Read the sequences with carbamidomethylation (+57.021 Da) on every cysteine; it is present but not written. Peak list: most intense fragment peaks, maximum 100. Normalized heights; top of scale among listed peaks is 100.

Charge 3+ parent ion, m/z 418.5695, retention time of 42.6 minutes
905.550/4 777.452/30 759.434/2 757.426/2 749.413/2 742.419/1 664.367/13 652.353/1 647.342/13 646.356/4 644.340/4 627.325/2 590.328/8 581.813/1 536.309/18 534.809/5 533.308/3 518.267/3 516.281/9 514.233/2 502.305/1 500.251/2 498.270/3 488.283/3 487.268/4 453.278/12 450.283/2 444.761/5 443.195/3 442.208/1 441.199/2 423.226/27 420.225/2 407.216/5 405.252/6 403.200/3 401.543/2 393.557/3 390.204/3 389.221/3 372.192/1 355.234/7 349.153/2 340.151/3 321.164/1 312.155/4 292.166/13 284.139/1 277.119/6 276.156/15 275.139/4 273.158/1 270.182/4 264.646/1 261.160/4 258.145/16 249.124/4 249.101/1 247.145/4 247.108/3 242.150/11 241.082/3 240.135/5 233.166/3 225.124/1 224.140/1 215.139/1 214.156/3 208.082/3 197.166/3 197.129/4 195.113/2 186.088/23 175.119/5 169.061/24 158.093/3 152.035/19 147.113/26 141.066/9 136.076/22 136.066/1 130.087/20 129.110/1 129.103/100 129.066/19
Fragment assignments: 129.103: y1-H2O, 777.452: y6, 423.226: y3, 147.113: y1, 169.061: b2-NH3, 186.088: b2, 136.076: Imm-Y, 130.087: y1-NH3, 536.309: y4, 258.145: y2-H2O, 276.156: y2, 647.342: y5-NH3, 292.166: int(YK), 664.367: y5, 453.278: y7++, 242.150: int(IQ), 590.328: b5, 355.234: int(IQI), 277.119: int(FE), 405.252: int(YKI), 534.809: y8++, 444.761: y7-NH3++, 646.356: y5-H2O, 905.550: y7, 261.160: int(IF), 249.124: int(FE-CO), 533.308: int(QYKI), 233.166: int(IF-CO), 390.204: int(IFE), 389.221: int(QIF), 158.093: a2, 214.156: int(IQ-CO), 349.153: b3, 420.225: int(QYK), 502.305: int(IQIF), 372.192: int(IFE-H2O)
Top candidate: GQYKIQIFEK, probability 0.99
Mods: none | Monoisotopic mass: 1252.6816 Da | Backbone bonds with an ion: 8 of 9 | Organism: Homo sapiens | Specificity: one end was not made by the enzyme

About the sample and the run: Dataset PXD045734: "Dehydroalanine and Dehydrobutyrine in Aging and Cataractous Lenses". The sample originates from Homo sapiens. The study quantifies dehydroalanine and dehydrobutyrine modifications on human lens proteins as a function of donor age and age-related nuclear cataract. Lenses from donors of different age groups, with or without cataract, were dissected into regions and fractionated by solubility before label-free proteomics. Recorded for this sample: material: lens fiber cells; extract: urea-insoluble fraction; lens region: inner nucleus. Cleaved with trypsin. Recorded with HCD fragmentation (instrument: Q Exactive).